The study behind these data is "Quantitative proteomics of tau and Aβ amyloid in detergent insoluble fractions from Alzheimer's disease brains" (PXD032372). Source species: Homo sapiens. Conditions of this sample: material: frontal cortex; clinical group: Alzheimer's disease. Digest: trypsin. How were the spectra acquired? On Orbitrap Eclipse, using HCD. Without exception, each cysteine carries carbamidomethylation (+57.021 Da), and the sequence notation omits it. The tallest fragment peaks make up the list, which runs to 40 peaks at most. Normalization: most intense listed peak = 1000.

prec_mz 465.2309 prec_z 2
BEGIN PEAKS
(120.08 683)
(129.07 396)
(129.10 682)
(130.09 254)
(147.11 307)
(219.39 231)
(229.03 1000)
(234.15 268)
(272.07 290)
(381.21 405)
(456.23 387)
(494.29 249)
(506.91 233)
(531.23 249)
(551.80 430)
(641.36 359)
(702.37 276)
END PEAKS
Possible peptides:
#1 QCFLFSK: 99%
Mods: only the fixed ones | Monoisotopic mass: 928.4477 Da | Bond coverage: 5 of 6 | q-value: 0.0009 | Protein's organism: Homo sapiens | Measured neutral mass: 928.447 Da
Peaks accounted for:
  147.11 y1
  234.15 y2
  381.21 y3
  494.29 y4
  641.36 y5
  129.10 y1-H2O
  130.09 y1-NH3
  272.07 b2-NH3
  531.23 b4-H2O
  456.23 parent-H2O++
  120.08 immonium F